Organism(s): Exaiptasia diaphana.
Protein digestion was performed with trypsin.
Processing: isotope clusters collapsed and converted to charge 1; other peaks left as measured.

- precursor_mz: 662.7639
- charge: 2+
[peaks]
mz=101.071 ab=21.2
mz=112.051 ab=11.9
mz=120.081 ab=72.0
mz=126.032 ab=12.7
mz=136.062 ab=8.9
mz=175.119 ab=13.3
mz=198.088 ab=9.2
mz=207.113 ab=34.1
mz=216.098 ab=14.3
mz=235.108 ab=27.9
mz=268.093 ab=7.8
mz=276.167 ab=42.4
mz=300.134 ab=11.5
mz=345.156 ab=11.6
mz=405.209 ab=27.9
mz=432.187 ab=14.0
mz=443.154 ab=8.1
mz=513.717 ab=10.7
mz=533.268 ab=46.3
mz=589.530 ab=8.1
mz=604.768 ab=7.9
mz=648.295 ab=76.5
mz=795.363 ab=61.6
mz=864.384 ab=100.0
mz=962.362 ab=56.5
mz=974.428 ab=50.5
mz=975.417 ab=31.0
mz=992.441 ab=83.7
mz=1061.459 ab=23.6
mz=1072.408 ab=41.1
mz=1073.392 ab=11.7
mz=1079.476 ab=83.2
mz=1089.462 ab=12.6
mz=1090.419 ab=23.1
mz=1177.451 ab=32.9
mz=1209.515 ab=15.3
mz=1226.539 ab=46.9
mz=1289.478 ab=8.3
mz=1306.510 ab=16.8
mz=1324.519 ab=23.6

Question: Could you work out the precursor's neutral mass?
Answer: Computed: 1323.513 Da. Method: (m/z − 1.00728) × 2.

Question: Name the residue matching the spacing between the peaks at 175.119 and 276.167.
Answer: The distance between the peaks is 101.048, which fits the residue mass of threonine (T), 101.048.

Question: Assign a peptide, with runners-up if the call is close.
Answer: FSQS[Phospho]FDQETR
Probability correct: 99%

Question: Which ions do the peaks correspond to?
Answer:
101.071  Imm-Q
120.081  Imm-F
175.119  y1
198.088  internal SQ-H2O
207.113  a2
216.098  internal SQ
235.108  b2
276.167  y2
345.156  b3-H2O
405.209  y3
432.187  b4-H3PO4
533.268  y4
648.295  y5
795.363  y6
864.384  y7-H3PO4
962.362  y7
992.441  y8-H3PO4
1072.408  y8-H2O
1073.392  y8-NH3
1079.476  y9-H3PO4
1090.419  y8
1177.451  y9
1324.519  prec

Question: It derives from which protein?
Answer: Uncharacterized protein (A0A913XKE9), residues 2332 to 2341; number of other genes with the same peptide: 1.

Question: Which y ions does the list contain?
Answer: y1, y2, y3, y4, y5, y6, y7, y8 and y9.